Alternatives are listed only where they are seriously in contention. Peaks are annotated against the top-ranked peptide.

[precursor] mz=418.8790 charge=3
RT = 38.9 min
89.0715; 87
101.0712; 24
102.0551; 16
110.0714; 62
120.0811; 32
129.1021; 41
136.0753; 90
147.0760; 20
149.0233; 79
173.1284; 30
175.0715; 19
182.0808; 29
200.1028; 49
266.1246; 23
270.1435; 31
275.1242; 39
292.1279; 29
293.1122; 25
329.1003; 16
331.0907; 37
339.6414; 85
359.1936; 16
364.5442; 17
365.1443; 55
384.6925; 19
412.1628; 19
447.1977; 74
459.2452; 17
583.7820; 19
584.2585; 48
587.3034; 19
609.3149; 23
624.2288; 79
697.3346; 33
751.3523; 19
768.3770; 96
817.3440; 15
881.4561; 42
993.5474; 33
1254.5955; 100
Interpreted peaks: {"immonium Q": 101.0712, "immonium H": 110.0714, "immonium Y": 136.0753, "y1": 182.0808, "b2": 200.1028, "y2-H2O": 292.1279, "y2-NH3": 293.1122, "internal-SSIA": 359.1936, "y6 2+": 384.6925, "y3": 447.1977, "internal-ALHH": 459.2452, "y10-NH3 2+": 583.7820, "y4": 584.2585, "y5": 697.3346, "y6-NH3": 751.3523, "y6": 768.3770, "y7": 881.4561}
Peptide call: AQSSIALHHQY (99%)
Calculated mass: 1253.6153 Da
Error: -0.1 ppm
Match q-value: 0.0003
Precursor neutral mass: 1253.615 Da
Order not fixed by the main ion series: A1-Q2, H9-Q10

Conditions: Organism(s): Homo sapiens. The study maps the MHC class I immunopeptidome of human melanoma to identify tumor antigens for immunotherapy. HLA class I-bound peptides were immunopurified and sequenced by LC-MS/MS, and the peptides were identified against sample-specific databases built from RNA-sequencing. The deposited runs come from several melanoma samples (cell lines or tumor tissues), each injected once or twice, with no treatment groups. Sample details: extract: MHC class I immunoprecipitated peptides. The peptides were not produced by a protease digestion step. Acquired on orbitrap.